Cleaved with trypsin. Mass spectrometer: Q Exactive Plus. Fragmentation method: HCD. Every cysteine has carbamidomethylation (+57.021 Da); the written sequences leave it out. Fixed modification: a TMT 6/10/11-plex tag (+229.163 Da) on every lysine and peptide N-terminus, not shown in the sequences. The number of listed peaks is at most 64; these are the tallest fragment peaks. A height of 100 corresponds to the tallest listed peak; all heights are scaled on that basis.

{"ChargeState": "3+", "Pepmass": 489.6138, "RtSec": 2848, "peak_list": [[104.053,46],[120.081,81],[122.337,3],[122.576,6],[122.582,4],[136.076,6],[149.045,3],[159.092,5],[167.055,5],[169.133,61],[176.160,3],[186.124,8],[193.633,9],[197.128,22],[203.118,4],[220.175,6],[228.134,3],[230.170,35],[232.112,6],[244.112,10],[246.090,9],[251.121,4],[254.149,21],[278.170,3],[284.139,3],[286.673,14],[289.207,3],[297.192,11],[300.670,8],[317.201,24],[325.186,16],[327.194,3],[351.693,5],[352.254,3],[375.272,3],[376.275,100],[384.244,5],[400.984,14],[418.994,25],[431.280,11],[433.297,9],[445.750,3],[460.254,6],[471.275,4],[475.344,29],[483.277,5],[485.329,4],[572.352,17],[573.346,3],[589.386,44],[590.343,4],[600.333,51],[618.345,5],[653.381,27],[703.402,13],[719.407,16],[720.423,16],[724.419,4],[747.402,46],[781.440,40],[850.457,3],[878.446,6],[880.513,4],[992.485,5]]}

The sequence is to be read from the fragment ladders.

Precursor: m/z 489.6138; charge: 3+; neutral mass: 1465.820 Da.

y series, read from the C-terminus, beginning at water plus a proton (19.018):
y1 376.275: +357.257 = K(+229.16)
y2 475.344: +99.069 = V
y3 589.386: +114.042 = N
y4 720.423: +131.037 = M
From: last y ion; to: whole peptide (MH+); difference: 746.40 = an unresolved gap

b series (read from the N-terminus; start 1.007, a proton):
b1 317.201: +316.194 = S with the terminal +229.16
b3 600.333: +283.132 = a gap, perhaps P + W
b4 747.402: +147.069 = F
b5 878.446: +131.044 = M
b6 992.485: +114.039 = N
MH+ - H2O - last b ion: 456.33 = a gap, perhaps K(+229.16) + V

Sequence with mass gaps: S[283.132]FMNVK.

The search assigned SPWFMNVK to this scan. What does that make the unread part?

Gap 283.132 -> PW (283.132)
The peptide's calculated mass is 1465.816 Da.

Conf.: 0.99
Peak annotations: 104.053 = immonium M; 120.081 = immonium F; 159.092 = immonium W; 230.170 = tag ion; 246.090 = internal MN; 284.139 = internal PW; 289.207 = a1; 317.201 = b1; 376.275 = y1; 475.344 = y2; 589.386 = y3; 600.333 = b3; 703.402 = y4-NH3; 719.407 = a4; 720.423 = y4; 747.402 = b4; 878.446 = b5; 992.485 = b6